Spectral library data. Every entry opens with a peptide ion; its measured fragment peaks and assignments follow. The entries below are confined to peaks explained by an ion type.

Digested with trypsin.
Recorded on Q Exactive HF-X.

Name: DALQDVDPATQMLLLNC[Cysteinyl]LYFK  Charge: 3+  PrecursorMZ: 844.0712
101.071 Th / 425 (imm Q)
104.053 Th / 317 (imm M)
120.081 Th / 815 (imm F)
129.102 Th / 999 (y(1)-18)
130.086 Th / 260 (y(1)-17)
136.075 Th / 581 (imm Y)
141.102 Th / 177 (internal-PA-28)
147.113 Th / 283 (y(1))
159.076 Th / 516 (a(2))
169.097 Th / 148 (internal-PA)
185.128 Th / 156 (internal-AL)
187.071 Th / 969 (b(2))
212.102 Th / 147 (internal-TQ-18)
213.086 Th / 239 (internal-DP)
230.113 Th / 315 (internal-TQ)
242.149 Th / 485 (internal-LQ)
244.092 Th / 259 (internal-QD)
252.133 Th / 192 (internal-PAT-18)
270.144 Th / 210 (internal-PAT)
284.124 Th / 177 (internal-DPA)
294.180 Th / 515 (y(2))
300.155 Th / 662 (b(3))
343.159 Th / 154 (internal-QDV)
357.174 Th / 215 (internal-LQD)
398.201 Th / 301 (internal-PATQ)
457.243 Th / 441 (y(3))
458.187 Th / 249 (internal-QDVD)
529.242 Th / 235 (internal-PATQM)
543.241 Th / 206 (b(5))
570.325 Th / 238 (y(4))
642.310 Th / 240 (b(6))
792.341 Th / 403 (y(5))
887.433 Th / 171 (y(14)^2+)
906.383 Th / 889 (y(6))
925.427 Th / 154 (b(9))
1019.465 Th / 918 (y(7))
1132.554 Th / 852 (y(8))
1154.539 Th / 146 (b(11))
1245.635 Th / 739 (y(9))
1376.674 Th / 629 (y(10))
1504.724 Th / 179 (y(11))
Assignment confidence: fairly confident

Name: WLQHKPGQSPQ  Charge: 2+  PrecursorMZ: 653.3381
101.071 Th / 226 (imm Q)
110.072 Th / 664 (imm H)
130.050 Th / 45 (y(1)-17)
147.076 Th / 179 (y(1))
157.097 Th / 92 (internal-SP-28)
159.092 Th / 139 (imm W)
185.092 Th / 58 (internal-SP)
227.103 Th / 68 (y(2)-17)
242.150 Th / 60 (internal-LQ)
244.129 Th / 999 (y(2))
266.125 Th / 279 (internal-QH)
266.161 Th / 145 (internal-HK)
272.176 Th / 381 (a(2))
283.142 Th / 50 (internal-PGQ)
300.171 Th / 147 (b(2))
331.161 Th / 178 (y(3))
370.172 Th / 88 (internal-PGQS)
428.229 Th / 65 (b(3))
439.727 Th / 46 (y(8)^2+)
494.754 Th / 95 (y(9)-18^2+)
495.245 Th / 126 (y(9)-17^2+)
503.758 Th / 58 (y(9)^2+)
537.292 Th / 67 (a(4))
560.299 Th / 74 (y(10)^2+)
565.290 Th / 99 (b(4))
613.294 Th / 400 (y(6))
644.829 Th / 97 (precursor-17^2+)
676.356 Th / 90 (b(5)-17)
693.384 Th / 155 (b(5))
741.388 Th / 201 (y(7))
878.451 Th / 252 (y(8))
975.519 Th / 81 (b(8))
988.494 Th / 51 (y(9)-18)
989.480 Th / 112 (y(9)-17)
1006.508 Th / 76 (y(9))
1044.539 Th / 81 (b(9)-18)
1062.548 Th / 158 (b(9))
Assignment confidence: confident

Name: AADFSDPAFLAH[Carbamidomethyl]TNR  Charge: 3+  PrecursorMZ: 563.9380
110.071 Th / 294 (imm H)
115.087 Th / 762 (a(2))
120.081 Th / 880 (imm F)
141.102 Th / 169 (internal-PA-28)
143.081 Th / 530 (b(2))
157.134 Th / 115 (internal-LA-28)
169.097 Th / 280 (internal-PA)
175.119 Th / 368 (y(1))
185.129 Th / 104 (internal-LA)
235.107 Th / 432 (internal-FS)
258.108 Th / 438 (b(3))
263.102 Th / 167 (internal-DF)
289.163 Th / 125 (y(2))
316.166 Th / 123 (internal-PAF)
390.210 Th / 130 (y(3))
458.245 Th / 139 (y(7)^2+)
542.287 Th / 999 (y(9)^2+)
584.288 Th / 211 (y(4))
643.316 Th / 113 (y(11)^2+)
655.327 Th / 498 (y(5))
768.408 Th / 322 (y(6))
915.477 Th / 291 (y(7))
1083.561 Th / 474 (y(9))
Assignment confidence: fairly confident